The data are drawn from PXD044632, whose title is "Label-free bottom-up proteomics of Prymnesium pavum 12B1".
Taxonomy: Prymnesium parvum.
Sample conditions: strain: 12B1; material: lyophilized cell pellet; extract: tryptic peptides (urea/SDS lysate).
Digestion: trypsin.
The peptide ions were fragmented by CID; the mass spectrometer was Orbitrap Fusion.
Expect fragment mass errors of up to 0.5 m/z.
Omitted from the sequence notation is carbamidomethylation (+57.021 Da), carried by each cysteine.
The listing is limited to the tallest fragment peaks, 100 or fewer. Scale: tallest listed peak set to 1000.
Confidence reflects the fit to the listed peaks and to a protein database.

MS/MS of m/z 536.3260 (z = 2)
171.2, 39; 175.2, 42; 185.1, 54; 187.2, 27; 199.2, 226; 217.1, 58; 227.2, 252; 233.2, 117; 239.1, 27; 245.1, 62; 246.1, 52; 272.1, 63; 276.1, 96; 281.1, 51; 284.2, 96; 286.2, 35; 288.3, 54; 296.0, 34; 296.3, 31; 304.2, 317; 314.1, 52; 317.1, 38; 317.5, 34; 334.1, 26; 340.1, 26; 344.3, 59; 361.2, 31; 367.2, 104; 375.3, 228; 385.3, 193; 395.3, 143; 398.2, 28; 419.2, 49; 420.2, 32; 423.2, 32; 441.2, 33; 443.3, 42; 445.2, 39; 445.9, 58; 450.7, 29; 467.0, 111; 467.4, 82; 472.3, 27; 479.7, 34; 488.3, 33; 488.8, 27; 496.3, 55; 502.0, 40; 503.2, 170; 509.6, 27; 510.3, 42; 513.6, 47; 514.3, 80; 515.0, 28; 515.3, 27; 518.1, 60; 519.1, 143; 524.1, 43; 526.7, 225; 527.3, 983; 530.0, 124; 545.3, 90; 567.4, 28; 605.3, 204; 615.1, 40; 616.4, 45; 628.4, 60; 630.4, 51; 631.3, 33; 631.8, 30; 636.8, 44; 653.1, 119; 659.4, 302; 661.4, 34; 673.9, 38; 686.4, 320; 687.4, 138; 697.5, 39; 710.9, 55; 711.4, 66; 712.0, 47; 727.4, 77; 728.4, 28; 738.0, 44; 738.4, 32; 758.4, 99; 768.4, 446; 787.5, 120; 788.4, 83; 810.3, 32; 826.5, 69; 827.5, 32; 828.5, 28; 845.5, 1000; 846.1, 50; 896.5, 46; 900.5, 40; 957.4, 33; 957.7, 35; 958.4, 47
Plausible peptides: {"ILSVNGISLR": "confident"}
Molecular formula: C47H86N14O14 | Theoretical neutral mass: 1070.6448 Da | Error: -6.8 ppm | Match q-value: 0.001 | Source protein: J domain-containing protein (AB1Y20_010613, A0AB34IRW8) | Location: 321-330 | Protein's organism: Prymnesium parvum
What each peak is:
* 175.2 = y(1)
* 288.3 = y(2)
* 375.3 = y(3)
* 488.3 = y(4)
* 545.3 = y(5)
* 659.4 = y(6)
* 758.4 = y(7)
* 845.5 = y(8)
* 227.2 = b(2)
* 697.5 = b(7)
* 395.3 = b(4)-H2O
* 510.3 = b(5)-NH3
* 567.4 = b(6)-NH3
* 199.2 = a(2)
* 286.2 = a(3)
* 385.3 = a(4)